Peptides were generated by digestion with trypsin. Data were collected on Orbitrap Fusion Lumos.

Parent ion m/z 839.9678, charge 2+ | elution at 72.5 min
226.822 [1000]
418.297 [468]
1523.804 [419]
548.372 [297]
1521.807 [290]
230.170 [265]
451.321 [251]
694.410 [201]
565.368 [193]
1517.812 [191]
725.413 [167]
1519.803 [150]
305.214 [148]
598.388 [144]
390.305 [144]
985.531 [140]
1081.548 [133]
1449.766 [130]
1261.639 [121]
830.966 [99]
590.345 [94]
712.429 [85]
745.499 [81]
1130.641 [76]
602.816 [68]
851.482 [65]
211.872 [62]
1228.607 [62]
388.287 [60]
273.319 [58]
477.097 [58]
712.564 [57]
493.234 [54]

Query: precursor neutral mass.
Applying (m/z − 1.00728) × 2 yields 1677.921 Da.

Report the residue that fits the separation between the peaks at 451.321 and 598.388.
The interval measures 147.067 and matches phenylalanine (F), residue mass 147.068.

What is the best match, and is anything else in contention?
[+304.2071]-LFEGSENFK[+304.2071] - 99%

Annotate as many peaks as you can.
451.321 y1+ | 598.388 y2+ | 712.429 y3+ | 985.531 y6+ | 1261.639 y8+ | 418.297 b1+ | 565.368 b2+ | 694.410 b3+ | 1081.548 b7+ | 1228.607 b8+ | 390.305 a1+ | 830.966 precursor-H2O++ | 305.214 tag ion

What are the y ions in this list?
y1, y2, y3, y6 and y8.

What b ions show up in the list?
b1, b2, b3, b7 and b8.

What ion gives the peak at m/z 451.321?
m/z 451.321 corresponds to y1+, i.e. the last residue (K), charge 1+.

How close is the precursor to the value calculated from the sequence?
The m/z should be 839.9684 in theory, so the error is -0.8 ppm.